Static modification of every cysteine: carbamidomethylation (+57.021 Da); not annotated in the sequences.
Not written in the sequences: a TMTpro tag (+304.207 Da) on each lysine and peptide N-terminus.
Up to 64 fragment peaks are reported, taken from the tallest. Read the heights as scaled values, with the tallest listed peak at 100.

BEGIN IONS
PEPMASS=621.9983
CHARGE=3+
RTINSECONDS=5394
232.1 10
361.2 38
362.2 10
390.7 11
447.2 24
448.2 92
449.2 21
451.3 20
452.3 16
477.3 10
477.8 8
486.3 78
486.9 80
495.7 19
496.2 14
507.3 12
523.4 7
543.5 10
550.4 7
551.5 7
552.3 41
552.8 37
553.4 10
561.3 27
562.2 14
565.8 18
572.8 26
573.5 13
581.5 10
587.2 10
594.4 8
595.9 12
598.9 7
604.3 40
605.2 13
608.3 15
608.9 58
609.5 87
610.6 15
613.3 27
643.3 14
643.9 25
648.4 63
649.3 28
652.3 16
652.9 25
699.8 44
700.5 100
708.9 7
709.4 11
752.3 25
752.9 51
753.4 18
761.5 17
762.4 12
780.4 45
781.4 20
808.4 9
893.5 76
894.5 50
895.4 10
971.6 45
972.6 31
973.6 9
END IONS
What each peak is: 232.1 -> y2 | 361.2 -> y3 | 448.2 -> y4 | 561.3 -> y5 | 648.4 -> y6 | 761.5 -> y7 | 971.6 -> y9 | 486.3 -> y9(2+) | 700.5 -> y13(2+) | 780.4 -> b4 | 893.5 -> b5 | 552.3 -> b7(2+) | 608.9 -> b8(2+) | 652.3 -> b9(2+) | 708.9 -> b10(2+) | 752.9 -> b11(2+) | 643.3 -> b9-H2O(2+) | 362.2 -> y3 13C | 449.2 -> y4 13C | 649.3 -> y6 13C | 781.4 -> b4 13C | 894.5 -> b5 13C | 972.6 -> y9 13C
Rank 1: CADELPLLSLSEGR
Confidence: 0.99
Elemental formula: C73[13C]7H135N19[15N]2O27S; Calculated monoisotopic mass: 1862.9733 Da; Precursor mass error: -0.1 ppm; Cleavages seen: 9 of 13; Taxon: Streptomyces formicae; Precursor neutral mass: 1862.973 Da; Stretches of unproven order: A2-E4, P6-L7, G13-R14

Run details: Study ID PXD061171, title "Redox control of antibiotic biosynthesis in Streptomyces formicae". This sample is of Streptomyces formicae origin. The study examines how the formicamycin biosynthetic gene cluster in Streptomyces formicae is regulated by its pathway-specific regulators, including the redox-sensitive MarR-family repressor ForJ. Whole-cell proteomics compared wild type with a forJ deletion mutant grown on solid medium, using TMT16plex multiplexing with high-pH reversed-phase fractionation. Recorded for this sample: material: whole-cell biomass; medium: SFM agar; time: 5 days growth. The peptides result from digestion with trypsin. Precursors were fragmented using CID; instrument: Orbitrap Eclipse. Fragment tolerance: 0.5 m/z.